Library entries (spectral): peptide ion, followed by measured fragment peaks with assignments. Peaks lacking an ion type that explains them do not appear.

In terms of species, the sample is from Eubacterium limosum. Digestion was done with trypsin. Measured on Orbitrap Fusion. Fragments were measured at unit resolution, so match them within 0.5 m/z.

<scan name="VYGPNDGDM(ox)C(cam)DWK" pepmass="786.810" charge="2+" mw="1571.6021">
<x>333.26 627.45 629.49 655.97 737.43 777.71 927.46 928.35 1042.48 1240.45 1241.56 1253.63 1310.57 1311.57</x>
<rel_int>10.9 17.0 3.6 100.0 18.8 13.7 13.6 6.4 4.6 9.3 4.1 3.0 13.6 3.5</rel_int>
<ann>"y2" "y10^2+" "b6-NH3" "y11^2+" "y12^2+ or y5-H2O" "precursor-H2O^2+" "y7" "y7 13C" "y8" "b11" "b11 13C" "y10" "y11" "y11 13C"</ann>
</scan>
Certainty: 99%

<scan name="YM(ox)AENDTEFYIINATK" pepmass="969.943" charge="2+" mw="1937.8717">
<x>433.15 546.24 659.25 740.17 822.46 1098.44 1099.57 1117.40 1199.66 1280.49 1314.62 1393.43 1428.71 1429.68 1628.65 1629.61</x>
<rel_int>59.1 54.9 72.5 37.3 42.1 47.2 27.5 28.1 61.1 31.9 48.9 31.3 38.3 37.1 100.0 73.7</rel_int>
<ann>"y4" "y5" "y6" "b6" "y7" "y9" "y9 13C" "b9" "y10" "b10" "y11" "b11" "y12" "y12 13C" "y14" "y14 13C"</ann>
</scan>
Certainty: 99%

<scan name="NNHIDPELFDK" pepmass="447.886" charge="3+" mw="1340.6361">
<x>261.82 297.75 346.39 365.79 374.78 409.11 411.18 441.77 467.34 522.24 523.29 540.98 557.49 577.21 594.23 595.21 614.20 633.34 748.32 749.37</x>
<rel_int>15.8 35.8 6.6 16.4 100.0 20.9 14.0 21.4 26.4 35.5 11.0 3.8 5.3 4.9 40.2 11.2 4.3 5.1 16.1 8.0</rel_int>
<ann>"y4^2+" "b5^2+" "b6^2+" "y6-H2O^2+ or y9-H2O^3+" "y6^2+" "y3" "b7^2+" "precursor-H2O^3+" "b8^2+" "y4" "y4 13C" "b9^2+" "y9^2+" "b5-NH3" "b5" "b5 13C" "y10^2+" "y5-H2O" "y6" "y6 13C"</ann>
</scan>
Certainty: 99%

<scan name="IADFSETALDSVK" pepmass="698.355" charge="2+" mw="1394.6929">
<x>300.09 333.17 419.16 447.16 448.20 516.33 534.26 561.34 597.35 606.28 632.33 633.38 663.23 664.10 689.49 733.40 734.38 746.32 764.34 835.35 862.38 863.39 930.38 948.42 949.45 950.40 1063.47 1096.49 1097.46 1211.50 1212.52 1231.50 1282.56</x>
<rel_int>20.2 14.7 17.1 13.6 37.8 11.6 10.4 27.8 9.7 7.6 33.3 10.3 22.0 9.5 100.0 43.8 11.2 8.7 8.5 17.7 43.0 15.6 7.5 19.2 92.7 33.2 16.4 33.6 14.7 74.1 34.0 7.3 9.9</rel_int>
<ann>"b3" "y3" "a4" "b4" "y4" "b5-H2O" "b5" "y5" "y11-H2O^2+" "y11^2+" "y6" "y6 13C" "b6" "b6 13C" "precursor-H2O^2+" "y7" "y7 13C" "b7-H2O" "b7" "b8" "y8" "y8 13C" "b9-H2O" "b9" "y9" "y9 13C" "b10" "y10" "y10 13C" "y11" "y11 13C" "b12-H2O" "y12"</ann>
</scan>
Certainty: 99%